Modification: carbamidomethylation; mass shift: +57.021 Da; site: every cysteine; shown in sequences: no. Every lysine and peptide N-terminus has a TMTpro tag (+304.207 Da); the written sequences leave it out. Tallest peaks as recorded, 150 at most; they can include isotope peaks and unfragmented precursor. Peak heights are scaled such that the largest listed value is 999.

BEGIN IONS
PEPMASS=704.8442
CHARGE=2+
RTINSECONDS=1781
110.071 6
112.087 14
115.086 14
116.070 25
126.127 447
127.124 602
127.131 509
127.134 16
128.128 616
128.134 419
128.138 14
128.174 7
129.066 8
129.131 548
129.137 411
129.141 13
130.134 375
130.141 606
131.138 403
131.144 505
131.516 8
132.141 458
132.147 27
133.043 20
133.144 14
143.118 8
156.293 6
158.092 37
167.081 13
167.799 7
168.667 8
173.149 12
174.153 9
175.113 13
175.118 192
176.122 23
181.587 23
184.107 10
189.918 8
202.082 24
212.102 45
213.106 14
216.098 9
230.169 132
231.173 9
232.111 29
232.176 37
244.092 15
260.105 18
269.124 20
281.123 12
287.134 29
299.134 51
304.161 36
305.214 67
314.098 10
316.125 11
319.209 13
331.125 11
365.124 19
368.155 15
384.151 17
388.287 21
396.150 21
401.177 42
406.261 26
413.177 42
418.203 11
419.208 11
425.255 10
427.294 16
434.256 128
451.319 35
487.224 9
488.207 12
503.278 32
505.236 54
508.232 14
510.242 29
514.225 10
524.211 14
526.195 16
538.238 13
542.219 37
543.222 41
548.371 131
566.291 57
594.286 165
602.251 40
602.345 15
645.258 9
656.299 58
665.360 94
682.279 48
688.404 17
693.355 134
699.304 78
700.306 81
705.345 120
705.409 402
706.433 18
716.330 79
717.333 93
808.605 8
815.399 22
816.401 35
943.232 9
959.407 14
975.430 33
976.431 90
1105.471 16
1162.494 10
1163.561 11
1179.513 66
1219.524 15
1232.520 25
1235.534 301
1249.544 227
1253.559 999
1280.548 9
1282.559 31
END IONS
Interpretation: ECVPNSNER
Confidence: high
PTMs: only the fixed ones | Protein: Serotransferrin (TF, Q29443) | Protein positions: 531-539
Ions assigned: 112.09 (Imm-R-NH3) | 126.13 (reporter ion) | 127.12 (reporter ion) | 127.13 (reporter ion) | 127.13 (reporter ion) | 128.13 (reporter ion) | 128.13 (reporter ion) | 128.14 (reporter ion) | 129.13 (reporter ion) | 129.14 (reporter ion) | 129.14 (reporter ion) | 130.13 (reporter ion) | 130.14 (reporter ion) | 131.14 (reporter ion) | 131.14 (reporter ion) | 132.14 (reporter ion) | 132.15 (reporter ion) | 133.04 (Imm-C(cam)) | 133.14 (reporter ion) | 158.09 (y1-NH3) | 175.12 (y1) | 176.12 (y1 M+1) | 281.12 (internal-PNS-H2O) | 287.13 (y2-NH3) | 299.13 (internal-PNS) | 304.16 (y2) | 305.21 (whole tag) | 316.13 (internal-NSN) | 331.13 (internal-SNE) | 401.18 (y3-NH3) | 406.26 (a1) | 413.18 (internal-PNSN) | 418.20 (y3) | 434.26 (b1) | 487.22 (y4-H2O) | 488.21 (y4-NH3) | 505.24 (y4) | 542.22 (internal-PNSNE) | 566.29 (a2) | 594.29 (b2) | 602.25 (y5-NH3) | 665.36 (a3) | 693.36 (b3) | 699.30 (y6-NH3) | 716.33 (y6) | 815.40 (y7) | 975.43 (y8)

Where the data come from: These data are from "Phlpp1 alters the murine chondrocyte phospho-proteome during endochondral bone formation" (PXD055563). The origin of the sample is Mus musculus. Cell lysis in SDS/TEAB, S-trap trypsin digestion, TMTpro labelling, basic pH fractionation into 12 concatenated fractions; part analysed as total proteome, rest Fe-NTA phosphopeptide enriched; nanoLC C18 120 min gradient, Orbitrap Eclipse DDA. Recorded for this sample: material: chondrocytes; extract: total protein (unenriched); fraction: 09. Digestion of the proteins employed trypsin.